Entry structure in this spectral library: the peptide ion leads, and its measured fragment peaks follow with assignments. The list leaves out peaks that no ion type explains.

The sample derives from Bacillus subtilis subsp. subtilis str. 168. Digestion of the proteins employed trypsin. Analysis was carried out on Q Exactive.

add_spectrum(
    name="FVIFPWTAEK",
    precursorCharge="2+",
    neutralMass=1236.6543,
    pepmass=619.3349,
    peak_mz=[120.081, 129.102, 130.086, 147.112, 219.149, 233.165, 247.144, 256.144, 258.143, 261.159, 284.139, 347.192, 360.228, 367.177, 385.187, 448.241, 731.373, 878.438, 991.525],
    intensity=[100, 6, 3, 5, 76, 11, 50, 2, 2, 6, 7, 2, 6, 5, 4, 13, 48, 18, 20],
    annotation=["Imm-F", "y1-H2O", "y1-NH3", "y1", "a2", "internal IF-CO", "b2", "internal PW-CO", "y2-H2O", "internal IF", "internal PW", "y3", "b3", "internal PWT-H2O", "internal PWT", "y4", "y6", "y7", "y8"]
)
Confidence in the match: high